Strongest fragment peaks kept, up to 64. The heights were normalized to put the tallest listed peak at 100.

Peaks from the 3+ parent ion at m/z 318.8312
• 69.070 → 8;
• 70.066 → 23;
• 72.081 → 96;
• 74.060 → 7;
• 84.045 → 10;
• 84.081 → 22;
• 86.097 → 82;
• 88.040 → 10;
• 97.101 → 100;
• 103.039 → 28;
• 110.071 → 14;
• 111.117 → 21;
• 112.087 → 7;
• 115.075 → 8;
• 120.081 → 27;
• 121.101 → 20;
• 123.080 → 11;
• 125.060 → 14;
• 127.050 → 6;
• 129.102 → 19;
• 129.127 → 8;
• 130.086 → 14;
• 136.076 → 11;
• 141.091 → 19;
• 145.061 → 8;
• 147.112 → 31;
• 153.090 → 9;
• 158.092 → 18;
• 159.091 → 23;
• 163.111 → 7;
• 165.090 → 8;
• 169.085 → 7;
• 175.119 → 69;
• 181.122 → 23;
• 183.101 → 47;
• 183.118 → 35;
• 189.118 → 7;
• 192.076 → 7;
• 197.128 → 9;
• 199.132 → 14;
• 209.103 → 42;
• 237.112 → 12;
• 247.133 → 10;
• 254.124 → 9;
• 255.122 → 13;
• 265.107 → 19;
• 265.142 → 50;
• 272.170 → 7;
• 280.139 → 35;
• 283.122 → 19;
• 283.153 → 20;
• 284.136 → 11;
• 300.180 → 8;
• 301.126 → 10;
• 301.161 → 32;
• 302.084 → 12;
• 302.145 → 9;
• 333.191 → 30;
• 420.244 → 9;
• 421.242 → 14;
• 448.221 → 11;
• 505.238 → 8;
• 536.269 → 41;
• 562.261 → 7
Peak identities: y1 147.112; y1^2 74.060; y2 333.191; y3 448.221; y4 505.238; y5 562.261; b2 209.103; b3 280.139; y1-H2O 129.102; y1-NH3 130.086; K-NH3 immonium 84.081; L/I immonium 86.097; D immonium 88.040; H immonium 110.071; W immonium 159.091
ID: AHALGGDWK
Estimated probability: 0.99
Calculated monoisotopic mass: 953.4719 Da; Mass error: -0.2 ppm; Matched intensity: 26%; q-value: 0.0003; From protein: Polynucleotide 5'-hydroxyl-kinase NOL9 (Nol9, Q3TZX8); Organism: Mus musculus; Observed mass: 953.472 Da; Residues the ladder does not order: A1-H2

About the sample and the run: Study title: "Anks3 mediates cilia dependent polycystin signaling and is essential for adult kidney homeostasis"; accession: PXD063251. Organism(s): Mus musculus. Cleaved with trypsin. Data were collected on Q Exactive Plus.